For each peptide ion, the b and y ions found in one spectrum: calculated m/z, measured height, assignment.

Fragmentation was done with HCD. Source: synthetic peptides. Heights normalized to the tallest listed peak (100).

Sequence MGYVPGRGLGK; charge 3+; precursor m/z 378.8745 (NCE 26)
<pre>
(147.113 3) (y1)
(159.113 4) (y3++)
(189.069 8) (b2)
(204.134 3) (y2)
(294.185 1) (y6++)
(342.711 89) (y7++)
(352.133 6) (b3)
(374.240 1) (y4)
(392.245 25) (y8++)
(451.201 1) (b4)
(473.777 5) (y9++)
(502.288 54) (y10++)
(530.341 1) (y5)
(587.362 5) (y6)
(684.415 100) (y7)
(783.484 6) (y8)
</pre>

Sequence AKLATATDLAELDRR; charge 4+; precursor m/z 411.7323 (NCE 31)
<pre>
(166.114 17) (y2++)
(175.119 35) (y1)
(200.139 9) (b2)
(280.169 11) (y4++)
(313.223 5) (b3)
(331.220 29) (y2)
(344.690 10) (y5++)
(380.209 67) (y6++)
(384.261 7) (b4)
(436.751 89) (y7++)
(443.256 2) (b9++)
(446.247 3) (y3)
(494.265 100) (y8++)
(543.295 10) (b11++)
(544.788 52) (y9++)
(556.345 12) (b6)
(559.331 5) (y4)
(580.307 16) (y10++)
(630.831 4) (y11++)
(657.351 17) (b13++)
(666.349 3) (y12++)
(759.411 3) (y6)
(772.420 4) (b8)
</pre>

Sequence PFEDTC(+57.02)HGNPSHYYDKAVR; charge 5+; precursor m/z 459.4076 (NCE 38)
<pre>
(173.116 2) (y3++)
(175.119 99) (y1)
(245.128 26) (b2)
(274.187 55) (y2)
(345.224 100) (y3)
(374.171 16) (b3)
(376.208 10) (y6++)
(444.171 3) (b7++)
(457.740 9) (y7++)
(473.319 96) (y4)
(489.198 16) (b4)
(515.252 4) (y13+++)
(526.270 25) (y8++)
(529.703 15) (b9++)
(569.786 7) (y9++)
(588.346 48) (y5)
(590.246 3) (b5)
(602.278 3) (y15+++)
(618.312 14) (y10++)
(703.844 6) (y12++)
(751.410 76) (y6)
(914.473 68) (y7)
(1051.532 12) (y8)
(1058.400 3) (b9)
(1138.564 3) (y9)
(1235.617 8) (y10)
</pre>

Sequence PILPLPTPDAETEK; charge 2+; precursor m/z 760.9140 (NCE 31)
<pre>
(147.113 8) (y1)
(211.144 100) (b2)
(324.228 41) (b3)
(377.203 2) (y3)
(421.281 7) (b4)
(494.235 12) (y9++)
(534.365 3) (b5)
(550.777 2) (y10++)
(577.283 6) (y5)
(599.304 4) (y11++)
(655.846 8) (y12++)
(789.362 17) (y7)
(987.463 42) (y9)
(1100.547 6) (y10)
(1197.600 55) (y11)
(1310.684 5) (y12)
</pre>

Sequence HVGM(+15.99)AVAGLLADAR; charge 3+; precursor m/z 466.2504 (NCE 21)
<pre>
(175.119 2) (y1)
(221.099 4) (b4++)
(237.135 1) (b2)
(246.156 32) (y2)
(256.618 12) (b5++)
(273.156 21) (y5++)
(306.152 42) (b6++)
(329.698 8) (y6++)
(341.671 22) (b7++)
(358.208 4) (y7++)
(361.183 24) (y3)
(370.181 36) (b8++)
(393.727 7) (y8++)
(426.723 29) (b9++)
(432.220 100) (y4)
(441.191 9) (b4)
(443.261 1) (y9++)
(483.266 11) (b10++)
(512.229 49) (b5)
(518.784 2) (b11++)
(545.304 94) (y5)
(611.297 35) (b6)
(658.388 12) (y6)
(682.334 16) (b7)
(715.410 52) (y7)
(739.356 74) (b8)
(786.447 73) (y8)
(852.440 50) (b9)
(885.515 1) (y9)
(965.524 1) (b10)
</pre>

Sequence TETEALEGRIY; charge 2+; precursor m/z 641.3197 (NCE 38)
<pre>
(182.081 10) (y1)
(231.098 100) (b2)
(295.165 4) (y2)
(332.145 12) (b3)
(411.229 2) (y7++)
(451.266 4) (y3)
(461.188 3) (b4)
(508.288 67) (y4)
(532.225 2) (b5)
(637.330 58) (y5)
(750.414 65) (y6)
(821.452 90) (y7)
(950.494 40) (y8)
(987.474 3) (b9)
(1051.542 73) (y9)
</pre>

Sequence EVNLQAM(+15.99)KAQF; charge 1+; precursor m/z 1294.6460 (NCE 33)
<pre>
(343.161 100) (b3)
(456.245 34) (b4)
(493.277 67) (y4)
(584.304 14) (b5)
(640.312 24) (y5)
(655.341 47) (b6)
(711.349 25) (y6)
(1001.508 21) (b9)
</pre>

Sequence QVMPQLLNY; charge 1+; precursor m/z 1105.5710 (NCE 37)
<pre>
(182.081 4) (y1)
(228.134 100) (b2)
(296.124 22) (y2)
(359.175 37) (b3)
(409.208 3) (y3)
(456.228 17) (b4)
(522.292 2) (y4)
(584.286 2) (b5)
(697.370 3) (b6)
(747.404 6) (y6)
</pre>

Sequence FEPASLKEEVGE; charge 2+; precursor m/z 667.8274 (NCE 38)
<pre>
(148.060 68) (y1)
(205.082 100) (y2)
(277.118 65) (b2)
(304.150 15) (y3)
(374.171 3) (b3)
(433.193 2) (y4)
(445.208 2) (b4)
(481.245 1) (y9++)
(529.772 15) (y10++)
(532.240 1) (b5)
(562.235 2) (y5)
(645.324 2) (b6)
(690.330 27) (y6)
(773.419 1) (b7)
(803.415 8) (y7)
(890.447 27) (y8)
(902.462 2) (b8)
(961.484 19) (y9)
(1031.504 2) (b9)
(1058.536 12) (y10)
(1130.573 1) (b10)
</pre>

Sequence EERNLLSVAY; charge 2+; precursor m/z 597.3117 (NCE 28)
<pre>
(182.081 63) (y1)
(253.118 76) (y2)
(259.092 1) (b2)
(321.664 2) (b5++)
(352.187 4) (y3)
(378.206 5) (b6++)
(421.722 13) (b7++)
(439.219 3) (y4)
(471.256 8) (b8++)
(506.775 4) (b9++)
(529.237 1) (b4)
(552.303 1) (y5)
(642.321 11) (b5)
(755.405 34) (b6)
(842.437 57) (b7)
(935.531 1) (y8)
(941.505 100) (b8)
(1012.542 51) (b9)
</pre>